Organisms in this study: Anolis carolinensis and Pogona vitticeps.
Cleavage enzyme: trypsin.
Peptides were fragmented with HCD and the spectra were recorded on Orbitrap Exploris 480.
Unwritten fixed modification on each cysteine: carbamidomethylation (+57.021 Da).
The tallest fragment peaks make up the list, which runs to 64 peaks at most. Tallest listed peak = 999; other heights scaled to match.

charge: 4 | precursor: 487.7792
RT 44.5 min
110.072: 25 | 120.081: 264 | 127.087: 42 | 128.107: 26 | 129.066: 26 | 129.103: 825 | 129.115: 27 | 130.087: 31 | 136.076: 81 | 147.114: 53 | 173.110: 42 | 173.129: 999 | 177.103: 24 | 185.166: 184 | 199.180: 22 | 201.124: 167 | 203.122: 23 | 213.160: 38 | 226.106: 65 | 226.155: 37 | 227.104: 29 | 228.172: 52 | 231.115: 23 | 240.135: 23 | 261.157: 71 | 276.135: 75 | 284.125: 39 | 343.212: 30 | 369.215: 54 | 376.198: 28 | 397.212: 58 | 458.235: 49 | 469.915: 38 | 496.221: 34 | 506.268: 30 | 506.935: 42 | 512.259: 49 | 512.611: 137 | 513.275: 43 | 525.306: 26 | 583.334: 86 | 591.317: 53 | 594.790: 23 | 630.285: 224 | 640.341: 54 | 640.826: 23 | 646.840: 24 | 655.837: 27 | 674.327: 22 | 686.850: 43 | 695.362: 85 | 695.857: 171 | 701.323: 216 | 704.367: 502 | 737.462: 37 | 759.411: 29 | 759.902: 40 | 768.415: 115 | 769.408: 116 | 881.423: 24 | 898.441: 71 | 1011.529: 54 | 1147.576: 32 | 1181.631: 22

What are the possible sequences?
SLLVKPEGILEEKNHNK
Confidence: high, 99%

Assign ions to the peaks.
110.072 (imm. H), 129.103 (y1-H2O), 130.087 (y1-NH3), 147.114 (y1), 173.129 (a2), 185.166 (int(LV-CO)), 201.124 (b2), 213.160 (int(LV)), 226.155 (int(KP)), 227.104 (int(PE)), 228.172 (int(VK)), 261.157 (y2), 284.125 (int(PEG)), 376.198 (y6-H2O++), 397.212 (int(PEGI)), 469.915 (y12+++), 506.268 (y8++), 512.259 (y4), 512.611 (y13+++), 583.334 (y15+++), 591.317 (y10++), 646.840 (y11-H2O++), 655.837 (y11++), 695.362 (y12-H2O++), 695.857 (y12-NH3++), 704.367 (y12++), 759.411 (y13-H2O++), 759.902 (y13-NH3++), 768.415 (y13++), 769.408 (y6), 881.423 (y7-NH3), 898.441 (y7), 1011.529 (y8), 1181.631 (y10)